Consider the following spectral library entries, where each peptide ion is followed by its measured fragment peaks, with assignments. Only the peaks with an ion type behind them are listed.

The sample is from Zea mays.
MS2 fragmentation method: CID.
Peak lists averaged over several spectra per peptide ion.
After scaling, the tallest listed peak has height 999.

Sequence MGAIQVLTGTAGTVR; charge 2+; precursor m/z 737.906
189.069;30 <b2>
260.105;158 <b3>
313.180;35 <internal AIQ>
345.190;239 <a4>
370.202;65 <internal GAIQ>
373.183;219 <b4>
432.252;63 <y4>
484.218;49 <b5-NH3>
486.257;42 <y5-NH3>
501.242;227 <b5>
503.282;125 <y5>
543.301;74 <y11-NH3^2>
543.796;42 <y11-NH3^2 isotope>
551.804;56 <y11^2>
582.298;46 <b6-H2O>
583.279;73 <b6-NH3>
586.320;33 <y6-H2O>
604.332;76 <y6>
608.358;38 <y12^2>
608.849;31 <y12^2 isotope>
661.352;851 <y7>
685.398;56 <a7>
713.390;258 <b7>
728.876;120 <precursor-H2O^2>
744.392;62 <y8-H2O>
762.400;969 <y8>
796.432;92 <b8-H2O>
814.439;91 <b8>
875.482;999 <y9>
972.517;47 <b10>
974.545;580 <y10>
1085.584;91 <y11-NH3>
1102.609;409 <y11>
1184.588;45 <b13-NH3>
Probability: 99%

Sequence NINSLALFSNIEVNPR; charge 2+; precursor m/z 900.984
272.165;185 <y2>
342.172;164 <b3>
386.207;771 <y3>
411.193;228 <b4-H2O>
429.205;268 <b4>
485.277;276 <y4>
514.290;263 <a5>
524.271;458 <b5-H2O>
525.283;151 <b5-H2O isotope>
542.279;285 <b5>
585.322;108 <a6>
595.315;119 <b6-H2O>
596.296;284 <b6-NH3>
613.323;604 <b6>
614.324;635 <y5>
615.319;261 <y5 isotope>
709.375;771 <b7-NH3>
726.403;320 <b7>
727.399;349 <y6>
841.448;355 <y7>
855.467;118 <b8-H2O>
856.452;169 <b8-NH3>
873.481;229 <b8>
892.455;333 <precursor-NH3^2>
928.471;842 <y8>
1056.539;49 <b10-H2O>
1075.532;999 <y9>
1187.655;201 <b11>
1259.643;565 <y11>
1372.735;91 <y12>
Probability: 99%

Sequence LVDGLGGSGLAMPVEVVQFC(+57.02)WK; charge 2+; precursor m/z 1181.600
333.187;108 <y2>
385.202;94 <b4>
470.290;227 <a5>
493.214;380 <y3>
498.284;235 <b5>
555.303;163 <b6>
612.326;161 <b7>
640.281;404 <y4>
681.345;148 <b8-H2O>
699.355;442 <b8>
738.370;113 <b9-H2O>
756.380;258 <b9>
768.337;594 <y5>
841.466;215 <a10>
851.450;151 <b10-H2O>
867.404;360 <y6>
869.461;681 <b10>
922.484;153 <b11-H2O>
932.949;108 <y17^2>
940.496;959 <b11>
966.471;238 <y7>
989.487;91 <y18^2>
1017.995;134 <y19^2>
1053.524;150 <b12-H2O>
1071.535;999 <b12>
1075.508;182 <y20^2>
1095.512;199 <y8>
1172.578;172 <precursor-H2O^2>
1291.633;723 <y10>
1422.674;198 <y11>
1493.719;99 <y12>
1494.720;99 <y12 isotope>
Probability: 99%

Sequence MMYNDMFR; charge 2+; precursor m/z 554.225
235.090;109 <a2>
263.089;114 <b2>
322.185;69 <y2>
393.130;68 <internal YND>
453.219;264 <y3>
540.197;41 <b4>
551.221;67 <y4-NH3>
568.246;203 <y4>
569.241;47 <y4 isotope>
665.261;97 <y5-NH3>
682.285;597 <y5>
828.326;62 <y6-NH3>
845.342;999 <y6>
976.390;509 <y7>
Probability: 99%